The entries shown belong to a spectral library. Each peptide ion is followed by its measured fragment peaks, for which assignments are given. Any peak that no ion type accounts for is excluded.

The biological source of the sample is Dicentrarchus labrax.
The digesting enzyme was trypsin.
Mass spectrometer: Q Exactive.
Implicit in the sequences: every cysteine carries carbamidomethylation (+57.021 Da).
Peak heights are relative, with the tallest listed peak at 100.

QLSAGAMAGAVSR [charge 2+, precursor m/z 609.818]
86.10 100% (imm. L/I), 101.07 15% (a1),
104.05 19% (imm. M), 175.09 19% (internal-AM-CO),
175.12 32% (y1), 183.11 17% (internal-LS-H2O),
187.11 12% (internal-VS), 201.12 19% (internal-LS),
203.08 15% (internal-AM), 214.15 22% (a2),
224.14 11% (b2-H2O), 225.12 12% (b2-NH3),
228.13 20% (internal-GAV), 242.15 11% (b2),
312.16 11% (b3-NH3), 440.21 20% (b5-NH3),
489.28 22% (y5), 560.32 28% (y6),
600.81 26% (p-H2O^2), 691.35 18% (y7),
819.41 33% (y9), 890.45 15% (y10),
977.48 39% (y11)
Estimated confidence: high, 99%

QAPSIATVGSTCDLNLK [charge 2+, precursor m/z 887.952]
129.10 23% (y1-H2O), 147.11 15% (y1),
172.11 31% (a2), 182.09 23% (b2-H2O),
200.10 18% (b2), 280.17 34% (internal-PSI-H2O),
298.18 30% (internal-PSI), 369.21 27% (internal-APSI),
374.24 20% (y3), 470.26 13% (internal-PSIAT),
487.32 21% (y4), 950.46 27% (y8),
1007.48 100% (y9), 1106.55 43% (y10),
1207.60 58% (y11), 1278.64 60% (y12),
1575.80 25% (y15)
Estimated confidence: high, 98%